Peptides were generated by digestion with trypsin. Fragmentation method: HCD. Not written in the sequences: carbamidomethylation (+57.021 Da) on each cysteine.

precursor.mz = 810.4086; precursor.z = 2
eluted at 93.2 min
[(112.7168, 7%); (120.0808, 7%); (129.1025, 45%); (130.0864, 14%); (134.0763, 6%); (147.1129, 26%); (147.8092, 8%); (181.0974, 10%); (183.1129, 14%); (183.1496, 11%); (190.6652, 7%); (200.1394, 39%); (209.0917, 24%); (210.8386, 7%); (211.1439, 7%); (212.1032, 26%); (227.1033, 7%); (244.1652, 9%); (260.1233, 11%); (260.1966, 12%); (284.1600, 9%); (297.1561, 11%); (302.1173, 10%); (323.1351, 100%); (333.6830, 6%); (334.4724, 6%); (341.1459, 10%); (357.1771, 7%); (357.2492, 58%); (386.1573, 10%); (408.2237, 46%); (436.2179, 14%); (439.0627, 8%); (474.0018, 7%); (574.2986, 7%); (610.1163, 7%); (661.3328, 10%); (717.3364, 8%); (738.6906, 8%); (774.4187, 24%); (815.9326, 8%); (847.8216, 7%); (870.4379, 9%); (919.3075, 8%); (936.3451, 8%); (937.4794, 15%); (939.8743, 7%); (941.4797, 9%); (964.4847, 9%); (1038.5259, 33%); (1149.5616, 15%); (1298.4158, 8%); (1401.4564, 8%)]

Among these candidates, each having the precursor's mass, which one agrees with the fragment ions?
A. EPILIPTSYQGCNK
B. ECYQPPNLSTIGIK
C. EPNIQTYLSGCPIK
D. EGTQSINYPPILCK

The answer is C, EPNIQTYLSGCPIK.

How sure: 99%
Identified fragments:
129.1025,y1-H2O
130.0864,y1-NH3
147.1129,y1
183.1496,int PI-CO
209.0917,b2-H2O
211.1439,int PI
212.1032,int PN
227.1033,b2
260.1966,y2
323.1351,b3-H2O
341.1459,b3
357.2492,y3
436.2179,b4-H2O
574.2986,y5
661.3328,y6
774.4187,y7
937.4794,y8
941.4797,b8-H2O
1038.5259,y9
1149.5616,y10-NH3